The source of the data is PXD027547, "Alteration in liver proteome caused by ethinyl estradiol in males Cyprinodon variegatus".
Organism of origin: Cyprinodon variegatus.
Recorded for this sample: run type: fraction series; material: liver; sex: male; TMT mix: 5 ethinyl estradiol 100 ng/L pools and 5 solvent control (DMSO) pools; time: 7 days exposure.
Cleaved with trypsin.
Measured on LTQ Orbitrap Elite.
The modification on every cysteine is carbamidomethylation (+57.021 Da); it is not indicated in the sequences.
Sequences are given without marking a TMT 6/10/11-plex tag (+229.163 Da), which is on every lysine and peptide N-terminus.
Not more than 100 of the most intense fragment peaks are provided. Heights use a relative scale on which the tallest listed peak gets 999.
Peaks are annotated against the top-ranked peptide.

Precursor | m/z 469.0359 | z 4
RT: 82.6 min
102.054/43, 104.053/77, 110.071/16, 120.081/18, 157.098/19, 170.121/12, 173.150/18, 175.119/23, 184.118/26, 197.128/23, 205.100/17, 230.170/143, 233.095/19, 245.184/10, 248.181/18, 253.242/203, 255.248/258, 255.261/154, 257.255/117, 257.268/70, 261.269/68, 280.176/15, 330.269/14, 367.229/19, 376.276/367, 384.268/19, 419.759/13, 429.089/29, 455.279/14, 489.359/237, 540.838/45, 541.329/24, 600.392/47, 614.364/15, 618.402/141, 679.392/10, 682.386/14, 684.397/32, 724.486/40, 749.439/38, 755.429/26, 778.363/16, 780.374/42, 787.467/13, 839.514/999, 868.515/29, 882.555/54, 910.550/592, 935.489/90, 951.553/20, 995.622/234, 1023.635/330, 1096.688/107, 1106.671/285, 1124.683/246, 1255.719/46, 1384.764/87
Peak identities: {"376.276": "y1 +K", "489.359": "y2 +L", "245.184": "y2++", "618.402": "y3 +E", "749.439": "y4 +M", "367.229": "b1 +H", "184.118": "b1++", "724.486": "b2 +K", "839.514": "b3 +D", "910.550": "b4 +A", "1023.635": "b5 +L", "1124.683": "b6 +T", "1255.719": "b7 +M", "1384.764": "b8 +E", "600.392": "y3-H2O", "1106.671": "b6-H2O", "882.555": "a4", "1096.688": "a6", "205.100": "internal TM-CO", "233.095": "internal TM", "102.054": "immonium E", "104.053": "immonium M", "110.071": "immonium H", "230.170": "tag ion"}
First choice: HKDALTMELK
ID confidence: secure
Mods: only the fixed ones; Molecular formula: C75[13C]12H148N17[15N]3O22S; Calculated monoisotopic mass: 1872.1111 Da; Bond coverage: 9 of 9; Protein match: Glutathione S-transferase rho (A0A3Q2D2X7); Precursor neutral mass: 1872.114 Da; Stretches of unproven order: none